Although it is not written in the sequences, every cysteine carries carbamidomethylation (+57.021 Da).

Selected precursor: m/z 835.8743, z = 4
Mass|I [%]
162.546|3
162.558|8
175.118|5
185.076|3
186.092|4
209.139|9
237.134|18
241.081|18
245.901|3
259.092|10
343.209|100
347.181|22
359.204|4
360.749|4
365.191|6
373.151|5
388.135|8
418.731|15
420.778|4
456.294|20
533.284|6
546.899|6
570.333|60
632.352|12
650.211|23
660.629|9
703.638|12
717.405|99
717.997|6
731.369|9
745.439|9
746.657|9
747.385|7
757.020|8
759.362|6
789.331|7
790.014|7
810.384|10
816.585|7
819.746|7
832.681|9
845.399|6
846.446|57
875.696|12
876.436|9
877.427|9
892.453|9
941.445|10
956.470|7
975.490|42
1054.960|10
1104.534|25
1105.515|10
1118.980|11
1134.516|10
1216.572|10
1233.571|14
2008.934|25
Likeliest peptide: HVQPAVLLKRS[Phospho]S[Phospho]DEEEEEEEEFNLPAR [very strong, 99%]
Modifications: phosphorylation on S11 and phosphorylation on S12; Chemical formula: C136H216N38O56P2; Calculated monoisotopic mass: 3339.4698 Da; Precursor error: -0.5 ppm; Backbone bonds with an ion: 14 of 26; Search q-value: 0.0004; Precursor neutral mass: 3339.468 Da; Stretches of unproven order: H1-V2, P4-A5, L8-E17, P25-A26
Explained peaks:
y3: 343.21
y6: 717.41
y5: 570.33
y7: 846.45
y8: 975.49
y9: 1104.53
b3-18: 347.18
y4: 456.29
b2: 237.13
int. EE-18: 241.08
y10: 1233.57
b6: 632.35
b18(2+): 1118.98
b19-98(2+): 1134.52
int. EE: 259.09
b15-98(2+): 876.44
a2: 209.14
b7: 745.44
int. EEE: 388.14
b13-98(2+): 747.39
b19(3+): 789.33
b5: 533.28
b3: 365.19
y1: 175.12
y6(2+): 359.20

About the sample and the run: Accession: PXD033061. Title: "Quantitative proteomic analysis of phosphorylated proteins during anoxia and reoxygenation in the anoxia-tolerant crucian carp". The origin of the sample is Carassius carassius. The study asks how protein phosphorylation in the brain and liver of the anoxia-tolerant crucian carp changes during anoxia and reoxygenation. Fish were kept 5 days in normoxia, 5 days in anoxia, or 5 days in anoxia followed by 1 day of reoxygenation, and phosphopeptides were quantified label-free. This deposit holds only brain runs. Proteins were proteolysed with trypsin. Spectra were acquired on Q Exactive.